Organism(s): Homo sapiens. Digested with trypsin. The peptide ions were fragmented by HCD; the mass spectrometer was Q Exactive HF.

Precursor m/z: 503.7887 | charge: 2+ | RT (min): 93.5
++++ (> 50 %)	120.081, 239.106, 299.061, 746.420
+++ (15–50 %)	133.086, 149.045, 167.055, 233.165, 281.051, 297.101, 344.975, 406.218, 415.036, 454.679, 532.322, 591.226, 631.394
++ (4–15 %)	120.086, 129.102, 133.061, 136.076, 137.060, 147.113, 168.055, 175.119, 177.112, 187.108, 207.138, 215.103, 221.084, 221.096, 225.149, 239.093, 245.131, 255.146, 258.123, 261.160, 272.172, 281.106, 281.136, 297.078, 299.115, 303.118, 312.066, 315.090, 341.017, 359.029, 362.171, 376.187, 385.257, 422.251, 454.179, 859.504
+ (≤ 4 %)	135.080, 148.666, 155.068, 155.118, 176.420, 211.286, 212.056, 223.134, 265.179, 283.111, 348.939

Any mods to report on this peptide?
No, none.

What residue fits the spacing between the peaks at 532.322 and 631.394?
Gap 99.072: valine (V), residue mass 99.068.

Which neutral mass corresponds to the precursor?
Computed: 1005.563 Da. Method: (m/z − 1.00728) × 2.

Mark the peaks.
175.119 [y1] | 272.172 [y2] | 385.257 [y3] | 532.322 [y4] | 631.394 [y5] | 746.420 [y6] | 859.504 [y7] | 261.160 [b2] | 376.187 [b3] | 255.146 [y2-NH3] | 233.165 [a2] | 362.171 [int(DVF)] | 120.081 [immonium F]

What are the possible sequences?
FLDVFLPR (almost certain)

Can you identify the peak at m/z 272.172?
The ion y2 gives the peak at m/z 272.172; it corresponds to the last 2 residues (PR), charge 1+.

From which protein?
DNA-dependent protein kinase catalytic subunit (PRKDC, P78527), residues 906 to 913.

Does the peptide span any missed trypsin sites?
There are none.

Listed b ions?
b2 and b3.